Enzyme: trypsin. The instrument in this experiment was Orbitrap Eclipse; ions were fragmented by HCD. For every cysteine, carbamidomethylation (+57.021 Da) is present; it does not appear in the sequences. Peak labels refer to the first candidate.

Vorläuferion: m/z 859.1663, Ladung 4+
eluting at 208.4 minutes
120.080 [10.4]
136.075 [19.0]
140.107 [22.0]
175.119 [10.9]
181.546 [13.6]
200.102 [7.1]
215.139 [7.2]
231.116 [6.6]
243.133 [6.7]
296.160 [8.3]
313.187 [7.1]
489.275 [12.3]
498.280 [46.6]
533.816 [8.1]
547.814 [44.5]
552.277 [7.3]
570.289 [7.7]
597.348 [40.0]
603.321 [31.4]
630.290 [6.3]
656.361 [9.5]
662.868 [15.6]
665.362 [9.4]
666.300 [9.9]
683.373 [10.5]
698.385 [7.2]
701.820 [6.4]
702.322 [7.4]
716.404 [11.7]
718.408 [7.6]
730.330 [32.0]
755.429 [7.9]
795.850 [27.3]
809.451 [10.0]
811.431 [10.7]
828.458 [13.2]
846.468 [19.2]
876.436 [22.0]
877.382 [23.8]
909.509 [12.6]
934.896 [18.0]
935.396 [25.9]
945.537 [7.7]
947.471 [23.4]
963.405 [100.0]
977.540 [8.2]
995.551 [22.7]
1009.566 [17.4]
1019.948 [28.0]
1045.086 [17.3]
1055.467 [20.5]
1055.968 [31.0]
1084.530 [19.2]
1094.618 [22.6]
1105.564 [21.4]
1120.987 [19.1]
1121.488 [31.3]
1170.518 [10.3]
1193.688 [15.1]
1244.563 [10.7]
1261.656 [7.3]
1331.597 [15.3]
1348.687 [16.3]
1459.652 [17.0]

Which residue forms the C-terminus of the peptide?
R, arginine.

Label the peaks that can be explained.
175.12 is y1, 489.28 is y4, 603.32 is y6, 716.40 is y7, 876.44 is y8, 947.47 is y9, 1084.53 is y10, 1244.56 is y11, 1331.60 is y12, 666.30 is y12++, 701.82 is y13++, 1459.65 is y14, 730.33 is y14++, 795.85 is y15++, 877.38 is y16++, 934.90 is y17++, 963.41 is y18++, 1019.95 is y19++, 1055.47 is y20++, 1120.99 is y21++, 1170.52 is y22++, 243.13 is b2, 570.29 is b5, 683.37 is b6, 811.43 is b7, 995.55 is b8, 498.28 is b8++, 1094.62 is b9, 547.81 is b9++, 1193.69 is b10, 597.35 is b10++, 662.87 is b11++, 698.39 is b12++, 296.16 is b3-H2O, 552.28 is b5-H2O, 665.36 is b6-H2O, 977.54 is b8-H2O, 215.14 is a2, 200.10 is int. AQ, 231.12 is int. VM, 313.19 is int. QK[Propionyl], 136.08 is immonium Y, 702.32 is y13++ 13C, 935.40 is y17++ 13C, 1055.97 is y20++ 13C, 1121.49 is y21++ 13C

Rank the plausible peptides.
ELAQQIQK[Propionyl]VVMALGDYMGASCHACIGGTNVR
Confidence: very likely

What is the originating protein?
Eukaryotic initiation factor 4A-I (EIF4A1, P60842, Homo sapiens), residues 111 to 141.